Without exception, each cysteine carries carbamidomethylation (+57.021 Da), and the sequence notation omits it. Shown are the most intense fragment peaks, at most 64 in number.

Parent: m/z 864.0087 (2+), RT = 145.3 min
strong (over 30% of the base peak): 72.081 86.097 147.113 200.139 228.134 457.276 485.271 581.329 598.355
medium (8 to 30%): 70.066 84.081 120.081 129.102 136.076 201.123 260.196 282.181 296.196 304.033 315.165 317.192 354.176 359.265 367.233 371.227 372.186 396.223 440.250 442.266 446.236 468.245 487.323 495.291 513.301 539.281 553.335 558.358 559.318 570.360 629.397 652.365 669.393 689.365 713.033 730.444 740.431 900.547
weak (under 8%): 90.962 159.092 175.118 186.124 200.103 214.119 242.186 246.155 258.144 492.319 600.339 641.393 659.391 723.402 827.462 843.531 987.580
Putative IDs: {"NISGLLAASGITAAQVLK": "99%"}
Elemental formula: C76H135N21O24
Calculated mass: 1725.9989 Da
Error: +2.3 ppm
Intensity explained: 75%
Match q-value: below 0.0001
Organism: Cryptococcus neoformans
Order not shown by the fragments: N1-I2
Peak assignments: {"72.081": "imm V", "84.081": "imm K-NH3", "86.097": "imm L/I", "129.102": "y1-H2O", "147.113": "y1", "200.103": "internal AQ", "200.139": "a2", "201.123": "internal IS", "228.134": "b2", "242.186": "y2-H2O", "258.144": "internal ISG", "260.196": "y2", "315.165": "b3", "354.176": "b4-H2O", "359.265": "y3", "371.227": "internal ISGL", "372.186": "b4", "442.266": "y9-NH3^2", "457.276": "a5", "468.245": "b5-NH3", "485.271": "b5", "487.323": "y4", "558.358": "y5", "570.360": "a6", "581.329": "b6-NH3", "598.355": "b6", "629.397": "y6", "641.393": "a7", "652.365": "b7-NH3", "669.393": "b7", "723.402": "b8-NH3", "730.444": "y7", "740.431": "b8", "827.462": "b9", "843.531": "y8", "900.547": "y9", "987.580": "y10"}

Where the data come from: The biological source of the sample is Cryptococcus neoformans VNI. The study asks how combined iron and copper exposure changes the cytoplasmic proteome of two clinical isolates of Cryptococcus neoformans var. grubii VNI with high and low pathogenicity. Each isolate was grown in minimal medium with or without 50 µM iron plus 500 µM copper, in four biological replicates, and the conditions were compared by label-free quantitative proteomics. Experimental condition: strain: clinical isolate 2807 (VNI); material: cytoplasmic protein extract of yeast cells; medium: minimal medium. Peptides were generated by digestion with trypsin. MS/MS acquired on Q Exactive HF.